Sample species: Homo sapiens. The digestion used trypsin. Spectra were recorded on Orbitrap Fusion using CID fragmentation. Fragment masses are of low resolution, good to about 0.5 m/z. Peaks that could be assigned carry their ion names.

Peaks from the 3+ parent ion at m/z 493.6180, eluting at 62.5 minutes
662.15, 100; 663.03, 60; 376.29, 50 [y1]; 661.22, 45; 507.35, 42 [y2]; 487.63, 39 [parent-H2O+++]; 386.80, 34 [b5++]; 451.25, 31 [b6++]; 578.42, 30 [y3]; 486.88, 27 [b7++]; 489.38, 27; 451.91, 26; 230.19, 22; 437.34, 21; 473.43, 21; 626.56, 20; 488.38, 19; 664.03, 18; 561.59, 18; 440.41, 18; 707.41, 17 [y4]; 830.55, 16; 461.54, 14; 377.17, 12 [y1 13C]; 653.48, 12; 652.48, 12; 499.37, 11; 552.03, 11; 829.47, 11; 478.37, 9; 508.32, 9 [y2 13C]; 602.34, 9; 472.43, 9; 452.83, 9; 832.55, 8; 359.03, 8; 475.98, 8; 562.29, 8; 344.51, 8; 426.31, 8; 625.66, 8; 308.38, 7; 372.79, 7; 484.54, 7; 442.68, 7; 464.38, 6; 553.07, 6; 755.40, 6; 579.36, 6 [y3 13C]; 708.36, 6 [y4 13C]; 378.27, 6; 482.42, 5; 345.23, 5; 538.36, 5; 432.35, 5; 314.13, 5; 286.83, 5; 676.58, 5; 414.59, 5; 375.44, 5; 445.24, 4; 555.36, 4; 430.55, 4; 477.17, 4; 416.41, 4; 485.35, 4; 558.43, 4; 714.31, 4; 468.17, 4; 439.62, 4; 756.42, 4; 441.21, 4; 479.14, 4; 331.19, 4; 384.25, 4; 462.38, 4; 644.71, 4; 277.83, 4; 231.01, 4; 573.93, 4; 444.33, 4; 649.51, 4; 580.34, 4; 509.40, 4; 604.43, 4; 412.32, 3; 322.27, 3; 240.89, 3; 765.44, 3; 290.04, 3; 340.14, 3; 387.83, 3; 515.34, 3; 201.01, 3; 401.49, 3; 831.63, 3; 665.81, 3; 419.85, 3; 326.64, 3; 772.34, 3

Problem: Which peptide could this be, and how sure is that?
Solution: [TMT6plex]-RVSAEEAMK[TMT6plex], probability 99%